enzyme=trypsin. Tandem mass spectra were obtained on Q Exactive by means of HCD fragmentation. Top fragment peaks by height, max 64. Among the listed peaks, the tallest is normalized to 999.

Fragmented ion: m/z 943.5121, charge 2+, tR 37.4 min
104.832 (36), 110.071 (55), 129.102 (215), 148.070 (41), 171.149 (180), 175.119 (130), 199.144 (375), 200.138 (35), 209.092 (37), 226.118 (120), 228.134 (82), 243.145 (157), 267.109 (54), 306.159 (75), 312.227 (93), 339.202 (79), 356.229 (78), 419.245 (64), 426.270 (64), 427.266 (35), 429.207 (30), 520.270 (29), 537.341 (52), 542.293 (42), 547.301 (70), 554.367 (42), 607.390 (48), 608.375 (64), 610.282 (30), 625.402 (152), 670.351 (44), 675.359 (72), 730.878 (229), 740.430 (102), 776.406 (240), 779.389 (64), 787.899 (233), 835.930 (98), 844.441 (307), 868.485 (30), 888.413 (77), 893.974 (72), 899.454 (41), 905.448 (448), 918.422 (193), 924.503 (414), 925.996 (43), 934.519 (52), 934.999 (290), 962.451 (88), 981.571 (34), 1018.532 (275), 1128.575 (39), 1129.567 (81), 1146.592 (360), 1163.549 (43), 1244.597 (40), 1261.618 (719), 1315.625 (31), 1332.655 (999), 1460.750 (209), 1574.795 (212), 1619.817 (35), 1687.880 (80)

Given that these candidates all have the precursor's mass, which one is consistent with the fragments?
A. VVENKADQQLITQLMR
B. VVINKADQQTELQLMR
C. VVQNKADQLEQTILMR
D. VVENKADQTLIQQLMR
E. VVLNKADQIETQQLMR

E = VVLNKADQIETQQLMR.

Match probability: 0.99
Matched peaks: 171.149 -> a2, 175.119 -> y1, 199.144 -> b2, 200.138 -> int(KA), 228.134 -> int(LN), 243.145 -> int(NK), 306.159 -> y2, 312.227 -> b3, 356.229 -> int(LNK), 419.245 -> y3, 426.270 -> b4, 427.266 -> int(LNKA), 429.207 -> int(NKAD), 537.341 -> b5-NH3, 547.301 -> y4, 554.367 -> b5, 607.390 -> b6-H2O, 608.375 -> b6-NH3, 625.402 -> b6, 675.359 -> y5, 730.878 -> y12(2+), 740.430 -> b7, 776.406 -> y6, 779.389 -> y13-NH3(2+), 787.899 -> y13(2+), 835.930 -> y14-NH3(2+), 844.441 -> y14(2+), 868.485 -> b8, 893.974 -> y15(2+), 905.448 -> y7, 934.999 -> precursor-NH3(2+), 981.571 -> b9, 1018.532 -> y8, 1128.575 -> y9-H2O, 1129.567 -> y9-NH3, 1146.592 -> y9, 1244.597 -> y10-NH3, 1261.618 -> y10, 1315.625 -> y11-NH3, 1332.655 -> y11, 1460.750 -> y12, 1574.795 -> y13, 1687.880 -> y14